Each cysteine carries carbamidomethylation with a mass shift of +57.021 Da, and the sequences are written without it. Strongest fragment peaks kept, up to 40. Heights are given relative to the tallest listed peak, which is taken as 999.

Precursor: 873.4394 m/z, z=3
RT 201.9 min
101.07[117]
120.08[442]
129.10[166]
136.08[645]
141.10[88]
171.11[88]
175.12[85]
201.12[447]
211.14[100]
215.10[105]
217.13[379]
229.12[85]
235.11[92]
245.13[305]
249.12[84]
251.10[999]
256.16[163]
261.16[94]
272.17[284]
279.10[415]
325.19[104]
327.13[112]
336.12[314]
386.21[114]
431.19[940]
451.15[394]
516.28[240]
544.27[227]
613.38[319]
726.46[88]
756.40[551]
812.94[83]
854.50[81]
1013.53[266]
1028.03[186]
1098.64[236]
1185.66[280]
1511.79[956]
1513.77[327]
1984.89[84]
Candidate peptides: {"DYGDLPFADIPNDSPFQIVKNPR": 0.99}
Theoretical neutral mass: 2617.2813 Da; Species: Homo sapiens
Peak identities:
a2	251.10
y13	1511.79
int PFAD	431.19
imm Y	136.08
y13^2+	756.40
int DL-28	201.12
imm F	120.08
b2	279.10
b4	451.15
int PF-28	217.13
y5	613.38
b3	336.12
int PF	245.13
y2	272.17
y10	1185.66
y9	1098.64
int PFADI	544.27
y18^2+	1028.03
imm Q	101.07
y3	386.21
int PND	327.13
int IPN	325.19
int LP	211.14
y6	726.46
int DL	229.12
y1	175.12
y14^2+	812.94

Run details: The analysed material came from Homo sapiens. Sample details: material: breast tumour tissue (FFPE) spiked with super-SILAC mix. The protein sample was treated with trypsin for digestion. Ion dissociation was performed by HCD.